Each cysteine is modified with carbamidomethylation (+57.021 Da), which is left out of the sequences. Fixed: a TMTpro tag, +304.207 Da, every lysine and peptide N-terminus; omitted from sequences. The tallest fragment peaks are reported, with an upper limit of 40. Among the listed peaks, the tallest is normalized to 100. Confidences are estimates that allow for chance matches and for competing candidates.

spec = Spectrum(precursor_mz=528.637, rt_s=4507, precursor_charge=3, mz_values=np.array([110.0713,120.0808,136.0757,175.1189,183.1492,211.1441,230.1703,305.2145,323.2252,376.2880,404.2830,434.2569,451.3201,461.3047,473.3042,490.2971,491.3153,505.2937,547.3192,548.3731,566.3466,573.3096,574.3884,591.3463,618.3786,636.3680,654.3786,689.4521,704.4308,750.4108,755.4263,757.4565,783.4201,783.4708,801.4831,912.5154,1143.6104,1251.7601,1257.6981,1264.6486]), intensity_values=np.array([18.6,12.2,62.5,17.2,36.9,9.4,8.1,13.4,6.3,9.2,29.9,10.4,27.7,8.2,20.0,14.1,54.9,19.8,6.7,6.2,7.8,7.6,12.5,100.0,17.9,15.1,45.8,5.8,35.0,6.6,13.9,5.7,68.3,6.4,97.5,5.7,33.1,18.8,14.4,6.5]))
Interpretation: VSYEPITTTLR
Probability correct: 0.99
Calculated mass: 1582.8891 Da; Matched intensity: 72%; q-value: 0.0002; Observed mass: 1582.889 Da; Residues the ladder does not order: T8-L10
Fragment assignments: Imm-Y at 136.0757, y1 at 175.1189, int(PI-CO) at 183.1492, int(PI) at 211.1441, cleaved tag at 305.2145, a1 at 376.2880, b1 at 404.2830, b2-H2O at 473.3042, y4 at 490.2971, b2 at 491.3153, y5 at 591.3463, b3-H2O at 636.3680, b3 at 654.3786, y6 at 704.4308, a4 at 755.4263, b4 at 783.4201, y7-H2O at 783.4708, y7 at 801.4831, y8-H2O at 912.5154

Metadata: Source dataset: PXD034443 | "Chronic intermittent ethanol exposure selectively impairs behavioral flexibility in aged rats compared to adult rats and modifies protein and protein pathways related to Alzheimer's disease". The sample was prepared from Rattus norvegicus. The protein sample was treated with trypsin for digestion. Instrument = Q Exactive HF.